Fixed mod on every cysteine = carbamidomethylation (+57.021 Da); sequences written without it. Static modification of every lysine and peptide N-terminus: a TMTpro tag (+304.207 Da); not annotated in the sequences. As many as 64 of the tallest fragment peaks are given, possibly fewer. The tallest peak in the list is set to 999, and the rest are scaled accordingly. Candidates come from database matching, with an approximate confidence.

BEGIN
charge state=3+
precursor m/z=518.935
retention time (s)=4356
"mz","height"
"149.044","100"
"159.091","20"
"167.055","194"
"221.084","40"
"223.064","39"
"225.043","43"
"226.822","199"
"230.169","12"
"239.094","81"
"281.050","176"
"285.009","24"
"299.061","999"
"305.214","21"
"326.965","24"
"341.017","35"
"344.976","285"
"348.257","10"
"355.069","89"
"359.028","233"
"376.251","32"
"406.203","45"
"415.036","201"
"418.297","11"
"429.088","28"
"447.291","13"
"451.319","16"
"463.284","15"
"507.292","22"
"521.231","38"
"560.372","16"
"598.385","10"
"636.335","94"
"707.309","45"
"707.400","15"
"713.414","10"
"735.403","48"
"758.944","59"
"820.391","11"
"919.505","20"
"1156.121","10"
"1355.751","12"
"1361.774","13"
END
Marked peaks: 406.203 = y4 | 521.231 = y5 +D | 707.309 = y6 +W | 820.391 = y7 +I | 376.251 = b1 +A | 507.292 = b2 +M | 636.335 = b3 +E | 735.403 = b4 +V | 348.257 = a1 | 159.091 = immonium W | 305.214 = intact tag
Best hit: AMEVIWDSGSR 90%
Elemental formula: C61[13C]7H108N16[15N]2O21S; Calculated mass: 1553.7833 Da; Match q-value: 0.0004; Residues whose order the peaks leave open: S8-R11

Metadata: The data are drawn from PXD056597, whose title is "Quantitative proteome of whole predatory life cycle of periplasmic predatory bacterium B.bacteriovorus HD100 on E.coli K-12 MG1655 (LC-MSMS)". In terms of species, the sample is from Bdellovibrio bacteriovorus HD100. The sample: strain: HD100 and K-12 MG1655; material: cell pellet; genotype: wild type; medium: Ca/HEPES buffer. Proteins were proteolysed with trypsin. The mass spectrometer was Orbitrap Fusion Lumos.